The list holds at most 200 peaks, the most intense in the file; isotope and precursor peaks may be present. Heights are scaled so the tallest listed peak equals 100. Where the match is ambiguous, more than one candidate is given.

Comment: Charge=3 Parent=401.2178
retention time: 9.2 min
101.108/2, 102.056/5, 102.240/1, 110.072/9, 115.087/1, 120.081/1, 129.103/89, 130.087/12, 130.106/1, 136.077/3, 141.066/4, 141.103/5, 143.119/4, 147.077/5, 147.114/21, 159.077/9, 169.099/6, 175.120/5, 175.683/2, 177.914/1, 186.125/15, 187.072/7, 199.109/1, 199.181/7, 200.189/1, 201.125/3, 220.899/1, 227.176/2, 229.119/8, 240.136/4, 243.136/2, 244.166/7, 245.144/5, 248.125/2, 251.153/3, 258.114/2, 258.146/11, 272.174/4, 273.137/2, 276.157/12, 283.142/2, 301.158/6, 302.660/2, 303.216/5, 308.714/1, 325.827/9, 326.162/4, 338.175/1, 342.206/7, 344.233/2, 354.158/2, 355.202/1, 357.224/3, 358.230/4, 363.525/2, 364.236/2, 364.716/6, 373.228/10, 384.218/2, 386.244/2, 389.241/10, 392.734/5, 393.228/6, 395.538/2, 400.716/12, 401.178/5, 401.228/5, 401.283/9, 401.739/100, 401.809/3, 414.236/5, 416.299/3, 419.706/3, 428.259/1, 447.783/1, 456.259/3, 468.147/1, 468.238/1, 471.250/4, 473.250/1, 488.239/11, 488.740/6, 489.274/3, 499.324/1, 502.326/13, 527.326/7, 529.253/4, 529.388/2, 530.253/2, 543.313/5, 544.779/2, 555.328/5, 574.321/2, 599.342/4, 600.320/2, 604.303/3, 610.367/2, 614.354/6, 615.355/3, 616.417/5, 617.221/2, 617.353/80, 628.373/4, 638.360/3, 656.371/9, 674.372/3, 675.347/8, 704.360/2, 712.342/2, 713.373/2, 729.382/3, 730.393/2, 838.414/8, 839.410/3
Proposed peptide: LLHYADGEKR
Reliability: high
Modifications: none
Monoisotopic mass: 1200.6251 Da
Bond coverage: 8 of 9
Cleavage: one end was not made by the enzyme
Stretches of unproven order: G7-E8
Peaks accounted for: imm(K) 101.108, imm(E) 102.056, imm(H) 110.072, imm(Y) 136.077, y1 175.120, a2 199.181, b2 227.176, y4 2+ 245.144, y5 2+ 302.660, y2 303.216, y8 3+ 325.827, y8 3+ M+1 326.162, y6 2+ 338.175, y9 3+ 363.525, b3 364.236, precursor-NH3 3+ 395.538, y7 2+ 419.706, y8 2+ 488.239, y8 2+ M+1 488.740, y4 489.274, y9 2+ 544.779, y5 604.303, y6 675.347, b6 713.373, y7 838.414, y7 M+1 839.410

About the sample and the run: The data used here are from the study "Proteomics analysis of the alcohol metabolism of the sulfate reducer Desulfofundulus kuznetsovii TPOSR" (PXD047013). organism=Desulfofundulus sp. TPOSR. Digestion enzyme: trypsin. Acquisition details: instrument Orbitrap Exploris 480, fragmentation HCD.